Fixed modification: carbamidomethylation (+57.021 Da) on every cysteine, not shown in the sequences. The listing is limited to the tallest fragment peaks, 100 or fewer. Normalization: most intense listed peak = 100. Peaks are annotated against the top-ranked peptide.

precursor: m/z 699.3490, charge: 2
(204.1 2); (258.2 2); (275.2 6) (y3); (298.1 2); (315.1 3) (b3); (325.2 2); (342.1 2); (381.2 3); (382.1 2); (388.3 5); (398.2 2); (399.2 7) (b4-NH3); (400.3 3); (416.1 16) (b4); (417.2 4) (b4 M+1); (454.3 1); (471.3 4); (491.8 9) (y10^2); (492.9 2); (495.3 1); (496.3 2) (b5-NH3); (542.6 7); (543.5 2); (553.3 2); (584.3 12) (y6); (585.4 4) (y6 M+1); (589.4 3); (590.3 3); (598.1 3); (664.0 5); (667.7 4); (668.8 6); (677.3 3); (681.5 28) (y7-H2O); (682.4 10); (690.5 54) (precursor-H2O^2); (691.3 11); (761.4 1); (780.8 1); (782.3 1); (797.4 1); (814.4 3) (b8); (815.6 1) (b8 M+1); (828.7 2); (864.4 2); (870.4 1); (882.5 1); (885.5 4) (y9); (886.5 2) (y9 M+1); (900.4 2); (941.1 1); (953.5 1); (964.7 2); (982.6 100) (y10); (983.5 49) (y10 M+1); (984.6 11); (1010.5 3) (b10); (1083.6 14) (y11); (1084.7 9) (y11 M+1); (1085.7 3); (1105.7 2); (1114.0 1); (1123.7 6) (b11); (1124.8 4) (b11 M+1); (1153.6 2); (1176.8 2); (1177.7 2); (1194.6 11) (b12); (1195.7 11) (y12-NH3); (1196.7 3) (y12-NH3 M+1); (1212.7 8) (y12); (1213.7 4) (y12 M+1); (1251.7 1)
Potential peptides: {"GQETPGEDPVLAGK": "98%"}
Formula: C59H96N16O23
Calculated mass: 1396.6834 Da
Protein match: Uncharacterized protein (D5086_020141, A0ACC4BJ73)
Measured neutral mass: 1396.683 Da
Order not shown by the fragments: G1-Q2, G6-D8, P9-V10, G13-K14

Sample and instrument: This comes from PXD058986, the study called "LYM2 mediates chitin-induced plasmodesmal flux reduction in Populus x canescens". The specimen is from Populus tremula x Populus alba. The study asks whether poplar LYM2 paralogs and PcLYM2-2 splice variants are made as proteins and bind chitin. Leaf protein extracts of soil-grown grey poplar were enriched on chitin magnetic beads, and the pull-downs were separated by SDS-PAGE, digested in-gel and analysed by LC-MS/MS; there is no control group. Sample details: strain: INRA 717-1B4; material: leaf; extract: chitin bead affinity pull-down, SDS-PAGE gel slice in-gel tryptic digest. The digestion used trypsin. Measurements were performed with LTQ Orbitrap Velos as the instrument. Fragment tolerance: 0.5 m/z.